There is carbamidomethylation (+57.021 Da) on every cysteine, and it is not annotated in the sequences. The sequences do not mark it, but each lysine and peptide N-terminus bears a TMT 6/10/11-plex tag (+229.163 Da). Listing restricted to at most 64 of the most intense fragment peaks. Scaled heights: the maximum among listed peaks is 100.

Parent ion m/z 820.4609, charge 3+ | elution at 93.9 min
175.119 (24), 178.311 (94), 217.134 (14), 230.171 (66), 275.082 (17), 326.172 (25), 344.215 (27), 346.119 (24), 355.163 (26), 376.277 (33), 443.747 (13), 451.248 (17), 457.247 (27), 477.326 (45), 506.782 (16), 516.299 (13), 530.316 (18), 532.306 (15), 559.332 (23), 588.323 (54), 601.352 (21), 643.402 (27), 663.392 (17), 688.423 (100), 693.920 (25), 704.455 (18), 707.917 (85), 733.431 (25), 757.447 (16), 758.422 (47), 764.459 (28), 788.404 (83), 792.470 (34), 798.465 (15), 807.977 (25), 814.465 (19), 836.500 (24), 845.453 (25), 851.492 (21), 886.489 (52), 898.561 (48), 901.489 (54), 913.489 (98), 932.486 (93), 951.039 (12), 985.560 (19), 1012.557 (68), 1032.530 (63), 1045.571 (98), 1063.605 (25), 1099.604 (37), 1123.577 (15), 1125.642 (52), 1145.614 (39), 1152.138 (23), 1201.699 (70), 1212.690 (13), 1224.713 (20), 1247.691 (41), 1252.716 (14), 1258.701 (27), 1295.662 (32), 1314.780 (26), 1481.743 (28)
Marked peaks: 376.277 = y1, 477.326 = y2, 704.455 = y4, 1063.605 = y7, 532.306 = y7++, 1247.691 = y9, 530.316 = b3, 643.402 = b4, 757.447 = b5, 886.489 = b6, 985.560 = b7, 1099.604 = b8, 1212.690 = b9, 344.215 = y4-NH3++, 814.465 = parent-H2O+++, 230.171 = cleaved tag
First choice: VSNINEVNLPSPFDNITK
ID confidence: 0.99
Theoretical neutral mass: 2458.3473 Da | Explained intensity: 20% | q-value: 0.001 | Measured neutral mass: 2458.361 Da

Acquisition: Sample from Arabidopsis thaliana. Experimental condition: strain: Col-4; material: seedlings; genotype: wild type; medium: half-strength Murashige and Skoog, 1% sucrose, agar; fraction: 5. Protease used: trypsin. Instrument = Orbitrap Fusion Lumos; fragmentation = HCD.